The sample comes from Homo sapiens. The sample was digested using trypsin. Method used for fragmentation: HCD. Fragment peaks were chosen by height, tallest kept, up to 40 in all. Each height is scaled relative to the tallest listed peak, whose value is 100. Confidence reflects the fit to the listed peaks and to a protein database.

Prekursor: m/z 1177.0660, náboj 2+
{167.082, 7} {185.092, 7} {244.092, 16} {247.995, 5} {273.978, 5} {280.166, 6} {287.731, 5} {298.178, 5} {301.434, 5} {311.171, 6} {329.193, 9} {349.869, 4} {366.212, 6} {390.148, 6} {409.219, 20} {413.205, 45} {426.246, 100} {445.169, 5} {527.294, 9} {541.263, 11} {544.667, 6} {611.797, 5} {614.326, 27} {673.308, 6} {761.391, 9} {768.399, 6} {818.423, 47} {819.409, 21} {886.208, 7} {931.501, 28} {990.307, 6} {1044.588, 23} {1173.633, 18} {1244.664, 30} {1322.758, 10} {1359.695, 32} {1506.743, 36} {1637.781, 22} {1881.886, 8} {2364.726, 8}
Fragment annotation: 329.193 y3, 426.246 y4, 527.294 y5, 614.326 y6, 761.391 y7, 818.423 y8, 931.501 y9, 1044.588 y10, 1173.633 y11, 1244.664 y12, 1359.695 y13, 1506.743 y14, 1637.781 y15, 819.409 y15++, 409.219 y4-NH3, 167.082 int SP-H2O, 185.092 int SP, 244.092 int DQ, 280.166 int PSL-H2O, 298.178 int PSL, 413.205 int PSLD, 541.263 int PSLDQ
Interpretation: SSPSLDQMFDAEILGFSTPPGR selected as M+1 (high)
PTMs: none
Monoisotopic mass: 2351.1104 Da
Bond coverage: 13 of 21
From protein: Protein SYS1 homolog (SYS1, Q8N2H4)
Taxon: Homo sapiens
Neutral mass: 2352.117 Da (M+1 peak)
Order not shown by the fragments: S1-Q7, P20-R22